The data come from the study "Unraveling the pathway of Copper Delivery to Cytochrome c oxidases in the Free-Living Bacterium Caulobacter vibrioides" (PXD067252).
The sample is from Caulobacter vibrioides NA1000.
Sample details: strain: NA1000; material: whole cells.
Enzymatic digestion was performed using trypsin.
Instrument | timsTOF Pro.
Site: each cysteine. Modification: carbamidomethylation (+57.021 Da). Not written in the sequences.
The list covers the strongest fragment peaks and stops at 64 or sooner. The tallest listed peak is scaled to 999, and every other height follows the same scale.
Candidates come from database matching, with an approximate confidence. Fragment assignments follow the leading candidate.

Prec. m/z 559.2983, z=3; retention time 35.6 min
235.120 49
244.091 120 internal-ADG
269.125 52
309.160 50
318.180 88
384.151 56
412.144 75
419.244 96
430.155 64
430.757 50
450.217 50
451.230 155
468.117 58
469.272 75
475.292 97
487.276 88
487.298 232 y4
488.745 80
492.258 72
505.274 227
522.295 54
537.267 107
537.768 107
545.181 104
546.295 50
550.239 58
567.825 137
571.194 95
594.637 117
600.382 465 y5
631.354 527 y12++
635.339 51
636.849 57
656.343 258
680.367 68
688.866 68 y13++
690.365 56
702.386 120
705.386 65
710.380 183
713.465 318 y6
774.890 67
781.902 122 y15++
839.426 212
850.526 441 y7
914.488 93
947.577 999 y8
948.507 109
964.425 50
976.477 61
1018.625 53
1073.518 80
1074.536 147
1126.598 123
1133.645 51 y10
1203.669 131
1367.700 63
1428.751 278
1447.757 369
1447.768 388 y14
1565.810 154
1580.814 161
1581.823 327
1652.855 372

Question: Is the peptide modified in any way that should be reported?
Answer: No.

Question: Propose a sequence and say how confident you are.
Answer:
  LDADGADAPHLIQLAR, near certain
Likely also present: GVIALEAHIEKPHESTIFSR, 4+, precursor 559.30. Ions: y6 = 710.380 | y7 = 839.426 | y8 = 976.477 | y13 = 1580.814